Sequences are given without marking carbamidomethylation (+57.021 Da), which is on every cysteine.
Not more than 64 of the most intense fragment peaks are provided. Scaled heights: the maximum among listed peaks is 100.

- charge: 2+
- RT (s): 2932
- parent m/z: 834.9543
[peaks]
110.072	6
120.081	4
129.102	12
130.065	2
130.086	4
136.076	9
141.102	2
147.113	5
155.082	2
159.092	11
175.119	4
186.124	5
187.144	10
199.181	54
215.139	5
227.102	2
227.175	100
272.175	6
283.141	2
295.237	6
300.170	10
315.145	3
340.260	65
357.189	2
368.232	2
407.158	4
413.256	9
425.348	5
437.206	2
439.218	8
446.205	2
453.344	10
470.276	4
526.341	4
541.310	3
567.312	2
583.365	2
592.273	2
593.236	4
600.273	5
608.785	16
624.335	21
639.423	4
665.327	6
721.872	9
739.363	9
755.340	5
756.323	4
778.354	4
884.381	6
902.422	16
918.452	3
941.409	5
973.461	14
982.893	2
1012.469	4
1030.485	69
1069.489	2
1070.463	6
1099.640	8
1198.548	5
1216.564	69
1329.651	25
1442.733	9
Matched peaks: b2 227.18; y10 1216.56; y9 1030.49; b3 340.26; a2 199.18; y11 1329.65; y5 624.34; y7 902.42; y10²⁺ 608.79; y8 973.46; y1-H2O 129.10; immonium W 159.09; int. IW 300.17; b4 453.34; int. IIW 413.26; immonium Y 136.08; y12 1442.73; y6 739.36; y12²⁺ 721.87; y3 439.22; y11²⁺ 665.33; int. IW-CO 272.18; a4 425.35; y1 147.11; y10-NH3²⁺ 600.27; int. GK 186.12; y10-H2O 1198.55; b5 639.42; int. IIWG 470.28; y9-H2O 1012.47; y1-NH3 130.09; int. IIIW 526.34; int. GAYD 407.16; int. WGA 315.15; y4 567.31; int. IWG 357.19
Interpretation: LIIIWGAYDGKYEK, confident
Modifications: none
Matched intensity: 85%
Protein match: WD repeat-containing protein 5B (WDR5B, Q86VZ2)
Residues: 64-77
Protein's organism: Homo sapiens
Order taken from the database: Y12-E13

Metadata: Species of origin: Homo sapiens. Enzyme used for proteolysis: trypsin. The peptide ions were fragmented by HCD.